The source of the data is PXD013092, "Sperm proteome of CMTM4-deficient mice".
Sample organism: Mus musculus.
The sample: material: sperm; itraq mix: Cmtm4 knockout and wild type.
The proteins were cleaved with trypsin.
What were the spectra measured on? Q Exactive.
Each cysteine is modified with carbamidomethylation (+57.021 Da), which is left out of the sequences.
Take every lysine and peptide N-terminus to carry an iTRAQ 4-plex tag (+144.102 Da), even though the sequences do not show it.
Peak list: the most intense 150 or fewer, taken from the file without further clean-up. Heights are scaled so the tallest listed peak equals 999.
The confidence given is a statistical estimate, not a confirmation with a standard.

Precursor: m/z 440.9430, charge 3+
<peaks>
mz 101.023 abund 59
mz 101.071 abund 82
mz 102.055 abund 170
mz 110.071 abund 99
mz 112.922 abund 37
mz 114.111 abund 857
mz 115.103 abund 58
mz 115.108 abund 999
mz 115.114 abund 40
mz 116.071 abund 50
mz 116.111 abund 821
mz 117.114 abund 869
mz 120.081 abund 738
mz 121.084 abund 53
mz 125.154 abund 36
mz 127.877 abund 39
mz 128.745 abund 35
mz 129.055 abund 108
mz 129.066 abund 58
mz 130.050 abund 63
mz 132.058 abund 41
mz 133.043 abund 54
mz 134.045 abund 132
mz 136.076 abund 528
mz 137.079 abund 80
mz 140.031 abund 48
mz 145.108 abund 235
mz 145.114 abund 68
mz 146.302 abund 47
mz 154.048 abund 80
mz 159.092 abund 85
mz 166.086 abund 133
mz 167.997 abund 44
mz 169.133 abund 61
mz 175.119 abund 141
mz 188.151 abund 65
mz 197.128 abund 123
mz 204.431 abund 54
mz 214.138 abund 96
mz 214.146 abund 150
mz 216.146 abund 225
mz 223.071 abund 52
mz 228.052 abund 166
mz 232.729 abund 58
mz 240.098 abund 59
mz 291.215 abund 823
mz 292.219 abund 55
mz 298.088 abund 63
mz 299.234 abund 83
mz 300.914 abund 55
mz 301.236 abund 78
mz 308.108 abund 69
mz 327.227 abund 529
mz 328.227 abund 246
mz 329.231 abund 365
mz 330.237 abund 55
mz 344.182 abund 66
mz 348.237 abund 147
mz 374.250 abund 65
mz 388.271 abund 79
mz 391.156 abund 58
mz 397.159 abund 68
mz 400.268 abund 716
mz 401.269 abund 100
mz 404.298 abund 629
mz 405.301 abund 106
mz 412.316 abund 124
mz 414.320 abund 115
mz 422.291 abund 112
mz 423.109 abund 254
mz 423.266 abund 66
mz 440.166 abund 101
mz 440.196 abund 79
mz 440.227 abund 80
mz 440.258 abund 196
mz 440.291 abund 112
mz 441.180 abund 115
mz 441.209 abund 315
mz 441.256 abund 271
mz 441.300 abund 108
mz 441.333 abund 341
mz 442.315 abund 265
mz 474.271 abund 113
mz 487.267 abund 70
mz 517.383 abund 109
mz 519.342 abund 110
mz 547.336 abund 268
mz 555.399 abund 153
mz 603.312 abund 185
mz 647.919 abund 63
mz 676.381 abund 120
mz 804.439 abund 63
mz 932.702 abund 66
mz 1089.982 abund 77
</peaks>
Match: ALAFEQIIK
P(correct): 0.70
Lower-ranked matches: ALAFEQLLK, 0.30
The sequence fits with Ile and with Leu.
Precursor neutral mass: 1319.807 Da
Peak annotations, assuming the first: 101.071 is Imm-Q | 102.055 is Imm-E | 114.111 is reporter ion | 115.103 is reporter ion | 115.108 is reporter ion | 115.114 is reporter ion | 116.111 is reporter ion | 117.114 is reporter ion | 120.081 is Imm-F | 121.084 is Imm-F isotope | 145.108 is cleaved tag | 188.151 is a1 | 216.146 is b1 | 291.215 is y1 | 292.219 is y1 isotope | 301.236 is a2 | 329.231 is b2 | 330.237 is b2 isotope | 400.268 is b3 | 401.269 is b3 isotope | 404.298 is y2 | 405.301 is y2 isotope | 517.383 is y3 | 519.342 is a4 | 547.336 is b4 | 676.381 is b5 | 804.439 is b6